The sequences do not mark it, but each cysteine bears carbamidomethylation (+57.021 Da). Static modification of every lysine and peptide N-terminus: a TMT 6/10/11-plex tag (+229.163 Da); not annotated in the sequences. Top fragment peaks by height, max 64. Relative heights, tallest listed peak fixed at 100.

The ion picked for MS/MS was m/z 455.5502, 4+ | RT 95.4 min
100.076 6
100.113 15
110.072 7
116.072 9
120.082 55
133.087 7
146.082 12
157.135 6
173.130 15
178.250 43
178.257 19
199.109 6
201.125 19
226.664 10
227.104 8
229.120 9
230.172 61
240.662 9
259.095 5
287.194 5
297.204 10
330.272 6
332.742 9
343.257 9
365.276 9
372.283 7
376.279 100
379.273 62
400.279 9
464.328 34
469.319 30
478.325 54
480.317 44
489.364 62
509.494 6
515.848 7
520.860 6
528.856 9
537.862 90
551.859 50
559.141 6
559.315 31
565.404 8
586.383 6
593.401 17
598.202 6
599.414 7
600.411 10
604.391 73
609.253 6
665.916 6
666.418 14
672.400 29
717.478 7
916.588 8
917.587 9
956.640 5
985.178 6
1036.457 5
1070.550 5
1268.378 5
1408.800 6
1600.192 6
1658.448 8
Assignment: GIKPTFIDLK
Conf.: 99%
Could also be: none
Mods: only the fixed ones | Precursor mass error: +7.1 ppm | Share of listed intensity explained: 51% | Cleavages seen: 8 of 9 | Protein: DegT/DnrJ/EryC1/StrS aminotransferase (Dhaf_1037, B8FZM3) | Species: Desulfitobacterium hafniense | Neutral mass: 1818.172 Da
Marked peaks: immonium F 120.082, PT internal 199.109, ID-CO internal 201.125, ID internal 229.120, cleaved tag 230.172, b1 287.194, a2 372.283, y1 376.279, b3++ 379.273, b2 400.279, b5-H2O++ 469.319, b5++ 478.325, y2 489.364, b6++ 551.859, y3-H2O 586.383, y3 604.391, b8++ 665.916, y4 717.478

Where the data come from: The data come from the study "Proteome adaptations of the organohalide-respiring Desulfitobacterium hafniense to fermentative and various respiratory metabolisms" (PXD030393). Sample organism: Desulfitobacterium hafniense DCB-2. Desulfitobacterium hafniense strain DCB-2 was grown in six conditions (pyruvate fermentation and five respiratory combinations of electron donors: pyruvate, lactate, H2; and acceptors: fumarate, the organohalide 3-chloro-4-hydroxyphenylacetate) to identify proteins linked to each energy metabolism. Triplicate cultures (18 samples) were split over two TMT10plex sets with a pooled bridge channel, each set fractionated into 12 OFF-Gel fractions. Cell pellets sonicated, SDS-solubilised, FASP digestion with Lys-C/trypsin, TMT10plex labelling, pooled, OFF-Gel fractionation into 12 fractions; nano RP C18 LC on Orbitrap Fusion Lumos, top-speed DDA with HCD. Experimental condition: strain: DCB-2; material: cells; extract: OFF-Gel peptide fraction; fraction: 11. The peptides result from digestion with trypsin. These are HCD spectra acquired on Orbitrap Fusion Lumos.